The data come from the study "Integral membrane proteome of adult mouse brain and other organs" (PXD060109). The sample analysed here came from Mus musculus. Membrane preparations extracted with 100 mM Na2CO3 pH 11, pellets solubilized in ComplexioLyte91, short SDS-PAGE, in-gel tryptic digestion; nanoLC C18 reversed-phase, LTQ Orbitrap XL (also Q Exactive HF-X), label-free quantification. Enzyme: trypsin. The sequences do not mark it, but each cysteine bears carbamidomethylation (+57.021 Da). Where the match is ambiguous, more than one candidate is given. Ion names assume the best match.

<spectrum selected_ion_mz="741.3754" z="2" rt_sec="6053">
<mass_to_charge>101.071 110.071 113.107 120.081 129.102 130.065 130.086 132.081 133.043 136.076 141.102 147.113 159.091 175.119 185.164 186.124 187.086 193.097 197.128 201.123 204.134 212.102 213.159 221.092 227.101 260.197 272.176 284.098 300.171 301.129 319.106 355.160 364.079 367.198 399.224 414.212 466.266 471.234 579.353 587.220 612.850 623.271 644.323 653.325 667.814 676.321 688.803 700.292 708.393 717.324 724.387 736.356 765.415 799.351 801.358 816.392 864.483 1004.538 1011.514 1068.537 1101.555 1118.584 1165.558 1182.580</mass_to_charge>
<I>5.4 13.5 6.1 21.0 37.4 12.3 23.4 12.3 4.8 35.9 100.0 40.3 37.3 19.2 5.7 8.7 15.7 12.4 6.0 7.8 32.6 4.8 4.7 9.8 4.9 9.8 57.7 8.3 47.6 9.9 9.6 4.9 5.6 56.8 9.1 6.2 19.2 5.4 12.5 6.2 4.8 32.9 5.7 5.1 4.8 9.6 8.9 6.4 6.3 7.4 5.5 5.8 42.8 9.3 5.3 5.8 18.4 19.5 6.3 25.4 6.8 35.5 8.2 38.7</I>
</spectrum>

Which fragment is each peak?
mz,ion
147.113,y1 +K
204.134,y2 +G
367.198,y3 +Y
466.266,y4 +V
579.353,y5 +L
708.393,y6 +E
765.415,y7 +G
864.483,y8 +V
1011.514,y9 +M(+15.99)
1068.537,y10 +G
1182.580,y11 +N
300.171,b2 +IW
414.212,b3 +N
471.234,b4 +G
129.102,y1-H2O
130.086,y1-NH3
186.124,y2-H2O
1004.538,y10-CH4SO
1118.584,y11-CH4SO
1165.558,y11-NH3
676.321,y12-NH3²⁺
272.176,a2
185.164,internal LV-CO
193.097,internal YG-CO
213.159,internal LV
221.092,internal YG
301.129,internal WN
319.106,internal NGM(+15.99)
399.224,internal VGEL
136.076,imm Y
159.091,imm W

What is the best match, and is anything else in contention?
IWNGM(+15.99)VGELVYGK (very strong)

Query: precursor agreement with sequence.
Taking 741.3765 as the calculated m/z, the error equals -1.5 ppm.

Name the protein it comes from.
Glutamate receptor 2 (Gria2, P23819), residues 480 to 492 (other genes whose proteins hold it: 2).

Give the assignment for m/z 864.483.
The peak at m/z 864.483 is assigned to y8, which represents the last 8 residues (VGELVYGK), charge 1+.

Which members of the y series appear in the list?
y1, y2, y3, y4, y5, y6, y7, y8, y9, y10 and y11.